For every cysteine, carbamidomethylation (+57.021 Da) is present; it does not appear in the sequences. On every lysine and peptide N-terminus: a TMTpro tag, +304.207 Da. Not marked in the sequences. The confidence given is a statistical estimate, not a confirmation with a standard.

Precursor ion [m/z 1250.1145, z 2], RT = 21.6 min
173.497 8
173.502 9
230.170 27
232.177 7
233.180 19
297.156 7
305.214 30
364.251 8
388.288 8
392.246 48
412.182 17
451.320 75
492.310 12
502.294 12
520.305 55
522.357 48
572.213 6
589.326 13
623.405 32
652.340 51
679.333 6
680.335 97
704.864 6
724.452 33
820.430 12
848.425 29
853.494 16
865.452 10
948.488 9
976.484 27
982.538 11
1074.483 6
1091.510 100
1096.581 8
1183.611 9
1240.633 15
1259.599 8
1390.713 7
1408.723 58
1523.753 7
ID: SQCPAQDPAGSNEETTAK (99%)
Mods: only the fixed ones | Calculated monoisotopic mass: 2498.2204 Da | Explained intensity: 88% | Bond coverage: 15 of 17 | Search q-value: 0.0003 | Precursor neutral mass: 2498.214 Da | Residues whose order the peaks leave open: P4-A5, P8-A9
Ion assignments: 297.156 [internal PAQ]; 305.214 [tag ion]; 364.251 [a_1]; 392.246 [b_1]; 412.182 [internal PAQD]; 451.320 [y_1]; 492.310 [a_2]; 502.294 [b_2-H2O]; 520.305 [b_2]; 522.357 [y_2]; 623.405 [y_3]; 652.340 [a_3]; 680.335 [b_3]; 704.864 [y_11++]; 724.452 [y_4]; 820.430 [a_5]; 848.425 [b_5]; 853.494 [y_5]; 948.488 [a_6]; 976.484 [b_6]; 982.538 [y_6]; 1074.483 [b_7-NH3]; 1091.510 [b_7]; 1096.581 [y_7]; 1183.611 [y_8]; 1240.633 [y_9]; 1259.599 [b_9]; 1390.713 [y_11-H2O]; 1408.723 [y_11]; 1523.753 [y_12]

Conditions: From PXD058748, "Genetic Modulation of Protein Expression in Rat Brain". Material from Rattus norvegicus was analysed. Sample conditions: material: whole brain. The sample was digested using trypsin. The measurements used Orbitrap Fusion as the mass spectrometer and HCD for fragmentation.